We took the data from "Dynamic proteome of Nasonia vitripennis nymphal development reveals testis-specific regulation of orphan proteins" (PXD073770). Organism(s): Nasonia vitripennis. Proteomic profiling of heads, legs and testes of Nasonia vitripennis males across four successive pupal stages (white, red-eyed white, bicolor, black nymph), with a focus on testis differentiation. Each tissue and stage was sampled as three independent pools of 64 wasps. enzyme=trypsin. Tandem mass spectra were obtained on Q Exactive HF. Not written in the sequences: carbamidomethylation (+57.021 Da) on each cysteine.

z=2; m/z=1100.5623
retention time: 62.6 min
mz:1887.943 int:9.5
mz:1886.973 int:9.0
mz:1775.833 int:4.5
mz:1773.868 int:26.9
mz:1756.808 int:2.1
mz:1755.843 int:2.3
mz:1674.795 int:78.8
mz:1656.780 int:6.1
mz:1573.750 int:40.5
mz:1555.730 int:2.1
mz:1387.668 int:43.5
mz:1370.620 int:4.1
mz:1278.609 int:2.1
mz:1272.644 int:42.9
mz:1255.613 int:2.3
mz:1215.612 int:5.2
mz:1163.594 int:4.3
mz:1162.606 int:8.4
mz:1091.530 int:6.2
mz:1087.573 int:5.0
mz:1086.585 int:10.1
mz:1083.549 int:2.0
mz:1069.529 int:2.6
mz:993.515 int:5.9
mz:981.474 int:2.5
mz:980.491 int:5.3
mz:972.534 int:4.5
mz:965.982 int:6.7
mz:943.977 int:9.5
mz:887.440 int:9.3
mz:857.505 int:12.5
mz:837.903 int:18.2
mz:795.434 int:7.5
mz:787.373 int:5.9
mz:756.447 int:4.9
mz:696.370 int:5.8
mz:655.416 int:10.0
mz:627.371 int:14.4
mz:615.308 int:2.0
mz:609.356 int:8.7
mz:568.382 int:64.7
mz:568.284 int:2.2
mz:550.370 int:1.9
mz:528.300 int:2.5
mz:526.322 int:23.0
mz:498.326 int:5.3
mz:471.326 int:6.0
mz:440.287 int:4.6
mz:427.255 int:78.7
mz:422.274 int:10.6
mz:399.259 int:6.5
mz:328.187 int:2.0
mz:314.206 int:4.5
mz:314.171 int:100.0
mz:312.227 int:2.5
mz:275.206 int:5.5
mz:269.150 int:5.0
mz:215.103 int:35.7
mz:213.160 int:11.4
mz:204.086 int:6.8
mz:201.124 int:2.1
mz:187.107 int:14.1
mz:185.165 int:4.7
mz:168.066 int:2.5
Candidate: DVVLVTWDGENDTTSPPVKK
Chance of being right: 0.99
Backbone bonds with an ion: 15 of 19; Source protein: Regucalcin (100113493, A0A7M7R298); Position in protein: 77-96; Observed mass: 2199.110 Da
Assignments:
y2 +KK	275.206
y4 +PV	471.326
y5 +P	568.382
y6 +S	655.416
y8 +TT	857.505
y9 +D	972.534
y10 +N	1086.585
y11 +E	1215.612
y12 +G	1272.644
y13 +D	1387.668
y14 +W	1573.750
y14^2+	787.373
y15 +T	1674.795
y15^2+	837.903
y16 +V	1773.868
y16^2+	887.440
y17^2+ +L	943.977
y18^2+ +V	993.515
b2 +DV	215.103
b3 +V	314.171
b4 +L	427.255
b5 +V	526.322
b6 +T	627.371
y12-NH3	1255.613
y14-H2O	1555.730
y15-H2O	1656.780
y16-H2O	1755.843
b6-H2O	609.356
b7-H2O	795.434
a2	187.107
a4	399.259
a5	498.326
internal VL-CO	185.165
internal VT	201.124
internal VL	213.160
internal VVL	312.227
internal LVT	314.206
internal PPVK	422.274